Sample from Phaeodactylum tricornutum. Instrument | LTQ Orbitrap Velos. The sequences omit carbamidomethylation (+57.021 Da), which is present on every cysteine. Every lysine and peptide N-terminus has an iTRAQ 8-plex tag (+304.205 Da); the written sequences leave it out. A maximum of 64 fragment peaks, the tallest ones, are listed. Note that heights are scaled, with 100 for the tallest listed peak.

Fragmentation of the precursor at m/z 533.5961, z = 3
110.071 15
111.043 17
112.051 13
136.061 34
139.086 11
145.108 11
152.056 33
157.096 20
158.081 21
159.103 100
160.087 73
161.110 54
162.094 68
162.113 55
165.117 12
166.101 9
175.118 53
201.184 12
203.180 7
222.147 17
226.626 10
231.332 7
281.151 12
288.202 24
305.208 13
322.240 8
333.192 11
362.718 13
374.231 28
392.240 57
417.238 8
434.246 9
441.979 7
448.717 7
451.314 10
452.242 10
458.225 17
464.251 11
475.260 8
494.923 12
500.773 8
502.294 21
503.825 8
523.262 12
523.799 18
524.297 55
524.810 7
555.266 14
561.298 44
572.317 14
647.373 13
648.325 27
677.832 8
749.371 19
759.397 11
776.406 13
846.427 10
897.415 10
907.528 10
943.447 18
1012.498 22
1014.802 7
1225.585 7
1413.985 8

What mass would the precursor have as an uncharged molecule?
First m/z − 1.00728, then × 3: 1597.766 Da.

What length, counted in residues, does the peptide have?
Number of residues: 12.

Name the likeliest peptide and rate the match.
SPPS(ph)PTSPSTTR, probability 0.98

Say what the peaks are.
y1 175.118; y5++ 281.151; whole tag 305.208; b1 392.240; y9-H3PO4++ 458.225; y4 464.251; y11-H3PO4++ 555.266; y5 561.298; y6 648.325; y7 749.371; y8 846.427; y10-H3PO4 1012.498

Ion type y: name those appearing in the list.
y1, y4, y5, y6, y7 and y8.

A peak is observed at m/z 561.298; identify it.
The annotation at m/z 561.298 is y5, which stands for the last 5 residues (PSTTR), charge 1+.

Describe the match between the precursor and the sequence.
The m/z calculates to 533.5958, so the error is +0.6 ppm.